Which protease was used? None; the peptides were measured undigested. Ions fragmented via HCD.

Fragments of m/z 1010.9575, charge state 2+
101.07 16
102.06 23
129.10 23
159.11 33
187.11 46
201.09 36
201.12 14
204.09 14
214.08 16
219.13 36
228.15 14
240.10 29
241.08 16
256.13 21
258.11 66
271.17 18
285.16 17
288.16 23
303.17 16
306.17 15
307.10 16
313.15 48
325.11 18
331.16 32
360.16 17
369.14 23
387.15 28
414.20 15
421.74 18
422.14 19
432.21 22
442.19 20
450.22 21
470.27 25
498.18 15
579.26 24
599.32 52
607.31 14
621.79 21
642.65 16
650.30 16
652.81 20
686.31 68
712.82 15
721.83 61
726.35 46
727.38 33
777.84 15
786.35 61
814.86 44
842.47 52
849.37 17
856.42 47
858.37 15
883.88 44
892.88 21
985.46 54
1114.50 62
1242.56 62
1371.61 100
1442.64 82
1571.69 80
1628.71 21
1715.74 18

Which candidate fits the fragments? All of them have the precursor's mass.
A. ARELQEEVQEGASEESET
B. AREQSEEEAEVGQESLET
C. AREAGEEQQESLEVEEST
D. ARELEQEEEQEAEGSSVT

Candidate D.

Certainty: secure, 99%
Marked peaks:
- Q immonium, 101.07
- y1-H2O, 102.06
- SV-CO internal, 159.11
- SV internal, 187.11
- EA internal, 201.09
- y2-H2O, 201.12
- y2, 219.13
- b2, 228.15
- EQ-H2O internal, 240.10
- EQ internal, 258.11
- y3-H2O, 288.16
- y3, 306.17
- GSSV internal, 331.16
- EQE-H2O internal, 369.14
- EQE internal, 387.15
- y5-H2O, 432.21
- y5, 450.22
- b4, 470.27
- y6, 579.26
- b5, 599.32
- b10++, 621.79
- y7, 650.30
- b11++, 686.31
- b12-H2O++, 712.82
- b12++, 721.83
- b6, 727.38
- b13++, 786.35
- b14++, 814.86
- b15-H2O++, 849.37
- b7, 856.42
- b15++, 858.37
- b16-H2O++, 892.88
- b8, 985.46
- b9, 1114.50
- b10, 1242.56
- b11, 1371.61
- b12, 1442.64
- b13, 1571.69
- b14, 1628.71
- b15, 1715.74